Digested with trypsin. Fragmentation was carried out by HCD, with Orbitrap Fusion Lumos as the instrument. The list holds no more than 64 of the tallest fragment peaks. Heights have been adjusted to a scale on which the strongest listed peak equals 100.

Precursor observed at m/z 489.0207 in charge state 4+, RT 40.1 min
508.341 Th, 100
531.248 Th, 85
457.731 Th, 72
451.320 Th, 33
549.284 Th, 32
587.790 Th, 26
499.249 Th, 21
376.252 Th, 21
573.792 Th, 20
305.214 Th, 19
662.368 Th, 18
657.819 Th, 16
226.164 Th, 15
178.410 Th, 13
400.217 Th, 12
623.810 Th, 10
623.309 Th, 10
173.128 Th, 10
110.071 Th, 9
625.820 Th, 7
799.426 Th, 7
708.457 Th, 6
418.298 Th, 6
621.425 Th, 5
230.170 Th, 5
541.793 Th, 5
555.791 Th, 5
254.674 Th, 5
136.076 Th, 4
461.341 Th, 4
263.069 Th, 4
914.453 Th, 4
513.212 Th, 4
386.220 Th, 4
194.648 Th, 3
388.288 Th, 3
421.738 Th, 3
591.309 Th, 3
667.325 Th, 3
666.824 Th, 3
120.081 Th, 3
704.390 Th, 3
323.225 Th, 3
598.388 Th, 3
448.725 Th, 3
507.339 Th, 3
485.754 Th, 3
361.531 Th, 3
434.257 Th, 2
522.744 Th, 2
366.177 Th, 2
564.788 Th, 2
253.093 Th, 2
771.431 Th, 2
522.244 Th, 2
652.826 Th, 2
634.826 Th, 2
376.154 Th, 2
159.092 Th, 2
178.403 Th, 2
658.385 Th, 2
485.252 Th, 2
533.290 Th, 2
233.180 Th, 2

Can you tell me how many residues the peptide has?
The peptide is 12 residues long.

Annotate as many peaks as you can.
y1 at 451.320, y1++ at 226.164, y2 at 508.341, y2++ at 254.674, y3 at 621.425, y4 at 708.457, b1 at 434.257, b2 at 549.284, b3 at 662.368, b4 at 799.426, b4++ at 400.217, b5 at 914.453, b5++ at 457.731, b6++ at 531.248, b7++ at 587.790, b8++ at 623.309, b9++ at 666.824, b5-H2O++ at 448.725, b6-H2O++ at 522.244, b9-H2O++ at 657.819, a4 at 771.431, int. HD at 253.093, int. DM[Oxidation] at 263.069, int. DLH at 366.177, int. DM[Oxidation]L at 376.154, int. LHDM[Oxidation] at 513.212, imm(H) at 110.071, tag ion at 305.214, b6-H2O++ 13C at 522.744, b8++ 13C at 623.810, b9++ 13C at 667.325

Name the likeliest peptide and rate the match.
1. [TMTpro]-EDLHDM[Oxidation]LASLGK[TMTpro] (prob. 99%)

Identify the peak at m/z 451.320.
At m/z 451.320: y1, corresponding to the last residue (K), charge 1+.

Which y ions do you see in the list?
y1, y2, y3 and y4.

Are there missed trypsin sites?
No.

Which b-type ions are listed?
b1, b2, b3, b4, b5, b6, b7, b8 and b9.